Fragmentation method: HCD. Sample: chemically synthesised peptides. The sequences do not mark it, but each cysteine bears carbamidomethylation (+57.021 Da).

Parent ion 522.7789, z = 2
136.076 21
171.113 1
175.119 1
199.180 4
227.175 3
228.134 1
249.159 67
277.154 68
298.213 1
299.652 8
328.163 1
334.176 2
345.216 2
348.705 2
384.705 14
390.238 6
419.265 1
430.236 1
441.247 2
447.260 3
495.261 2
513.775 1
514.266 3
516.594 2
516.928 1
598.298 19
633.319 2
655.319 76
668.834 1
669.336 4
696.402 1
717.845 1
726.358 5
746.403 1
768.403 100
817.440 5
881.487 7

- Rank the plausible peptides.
  YLIGPYYR
Confidence: very strong
Other possibilities: none close

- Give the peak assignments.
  [(768.403, "y6"), (655.319, "y5"), (277.154, "b2"), (249.159, "a2"), (136.076, "imm Y"), (598.298, "y4"), (384.705, "y6^2"), (299.652, "y4^2"), (881.487, "y7"), (390.238, "b3"), (447.260, "b4"), (514.266, "p-NH3^2"), (441.247, "y7^2"), (419.265, "a4"), (328.163, "y5^2"), (175.119, "y1"), (513.775, "p-H2O^2"), (171.113, "int. IG")]
Probably co-isolated: IIALGGLDSGK (2+), giving b2 227.175, b3 298.213, y7 633.319, y8 746.403, y9 817.440